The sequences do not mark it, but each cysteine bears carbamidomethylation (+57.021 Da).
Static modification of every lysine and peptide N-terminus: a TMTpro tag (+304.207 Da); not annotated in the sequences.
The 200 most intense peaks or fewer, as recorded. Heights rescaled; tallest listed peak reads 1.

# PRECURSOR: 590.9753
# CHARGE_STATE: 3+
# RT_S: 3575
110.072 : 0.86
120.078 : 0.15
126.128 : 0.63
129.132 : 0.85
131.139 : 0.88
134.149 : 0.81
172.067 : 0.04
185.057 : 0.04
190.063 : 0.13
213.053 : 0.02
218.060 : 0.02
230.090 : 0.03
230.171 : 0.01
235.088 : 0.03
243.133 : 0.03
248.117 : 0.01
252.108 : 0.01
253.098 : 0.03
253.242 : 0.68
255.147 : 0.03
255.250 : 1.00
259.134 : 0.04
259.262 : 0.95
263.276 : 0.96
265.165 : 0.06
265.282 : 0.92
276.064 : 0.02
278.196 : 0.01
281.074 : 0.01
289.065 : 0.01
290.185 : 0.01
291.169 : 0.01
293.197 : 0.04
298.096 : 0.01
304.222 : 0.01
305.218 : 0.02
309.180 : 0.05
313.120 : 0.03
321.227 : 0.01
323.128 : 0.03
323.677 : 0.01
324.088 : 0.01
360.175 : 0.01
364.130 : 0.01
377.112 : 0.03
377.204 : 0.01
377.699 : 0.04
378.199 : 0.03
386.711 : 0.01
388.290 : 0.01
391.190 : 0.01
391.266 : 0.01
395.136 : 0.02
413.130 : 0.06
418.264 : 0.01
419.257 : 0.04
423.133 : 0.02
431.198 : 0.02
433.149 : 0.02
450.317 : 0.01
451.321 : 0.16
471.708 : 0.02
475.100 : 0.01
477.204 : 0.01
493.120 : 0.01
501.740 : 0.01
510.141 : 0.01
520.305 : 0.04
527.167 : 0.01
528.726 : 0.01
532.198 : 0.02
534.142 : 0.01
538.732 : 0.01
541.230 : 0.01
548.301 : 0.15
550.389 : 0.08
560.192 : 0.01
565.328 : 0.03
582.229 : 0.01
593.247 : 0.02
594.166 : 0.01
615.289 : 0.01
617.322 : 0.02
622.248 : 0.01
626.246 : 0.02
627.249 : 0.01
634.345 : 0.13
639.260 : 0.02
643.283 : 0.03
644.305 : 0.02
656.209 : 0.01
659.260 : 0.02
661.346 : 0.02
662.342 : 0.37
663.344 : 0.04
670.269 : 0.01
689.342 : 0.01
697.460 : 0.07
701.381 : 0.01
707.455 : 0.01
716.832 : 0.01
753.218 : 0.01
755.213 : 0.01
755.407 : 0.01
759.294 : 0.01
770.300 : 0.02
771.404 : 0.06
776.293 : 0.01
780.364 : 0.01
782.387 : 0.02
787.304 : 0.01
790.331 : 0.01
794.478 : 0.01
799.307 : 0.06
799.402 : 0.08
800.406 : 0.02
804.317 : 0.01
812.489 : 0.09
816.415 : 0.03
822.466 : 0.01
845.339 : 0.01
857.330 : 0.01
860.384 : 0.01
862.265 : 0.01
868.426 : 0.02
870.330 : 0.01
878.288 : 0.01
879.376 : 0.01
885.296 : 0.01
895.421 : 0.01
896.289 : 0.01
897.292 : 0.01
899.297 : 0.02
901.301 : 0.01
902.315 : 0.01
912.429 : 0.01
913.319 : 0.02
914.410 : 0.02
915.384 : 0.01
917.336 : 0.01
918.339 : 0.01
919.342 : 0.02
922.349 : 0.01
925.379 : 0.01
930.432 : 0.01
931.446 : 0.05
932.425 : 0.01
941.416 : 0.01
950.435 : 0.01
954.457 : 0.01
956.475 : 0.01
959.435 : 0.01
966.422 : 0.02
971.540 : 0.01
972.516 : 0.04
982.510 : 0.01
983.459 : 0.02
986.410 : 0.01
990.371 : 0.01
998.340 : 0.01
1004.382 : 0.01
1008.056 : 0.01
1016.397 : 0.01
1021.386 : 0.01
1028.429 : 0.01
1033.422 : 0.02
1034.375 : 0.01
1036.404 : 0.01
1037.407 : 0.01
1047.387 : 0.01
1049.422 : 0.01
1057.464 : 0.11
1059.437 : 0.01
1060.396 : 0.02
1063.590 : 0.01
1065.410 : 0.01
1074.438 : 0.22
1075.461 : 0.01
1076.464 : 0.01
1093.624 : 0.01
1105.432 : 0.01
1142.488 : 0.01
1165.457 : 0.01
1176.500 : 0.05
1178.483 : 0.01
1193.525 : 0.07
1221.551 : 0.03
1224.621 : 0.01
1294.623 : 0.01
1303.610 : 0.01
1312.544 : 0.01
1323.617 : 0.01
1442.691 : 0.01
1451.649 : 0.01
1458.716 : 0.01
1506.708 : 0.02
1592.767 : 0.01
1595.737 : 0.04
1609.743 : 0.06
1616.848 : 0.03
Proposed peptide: NENHCDFVK (confidence 99%)
Mass error: +1.4 ppm
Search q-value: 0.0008
Measured neutral mass: 1769.904 Da
Peptide ends: one end was not made by the enzyme
Residues the ladder does not order: none
Assigned peaks: 110.07 is imm H | 120.08 is imm F | 126.13 is reporter ion | 129.13 is reporter ion | 131.14 is reporter ion | 134.15 is reporter ion | 391.27 is a1 | 419.26 is b1 | 423.13 is CDF internal | 451.32 is y1 | 471.71 is b5-NH3^2+ | 520.31 is a2 | 527.17 is NHCD internal | 528.73 is b6-H2O^2+ | 548.30 is b2 | 550.39 is y2 | 560.19 is HCDF internal | 634.35 is a3 | 662.34 is b3 | 663.34 is b3 isotope | 697.46 is y3 | 771.40 is a4 | 782.39 is b4-NH3 | 794.48 is y4-H2O | 799.40 is b4 | 800.41 is b4 isotope | 812.49 is y4 | 941.42 is b5-H2O | 959.44 is b5 | 972.52 is y5

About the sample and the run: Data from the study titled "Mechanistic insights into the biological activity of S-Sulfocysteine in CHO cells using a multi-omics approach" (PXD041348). Source species: Cricetulus griseus. Sample details: run type: fraction series; strain: CHO-K1 GS; material: cells; extract: tryptic peptides, high pH reversed-phase fraction; fraction: fraction 2. For digestion, trypsin was used. Analysis was carried out on timsTOF Pro.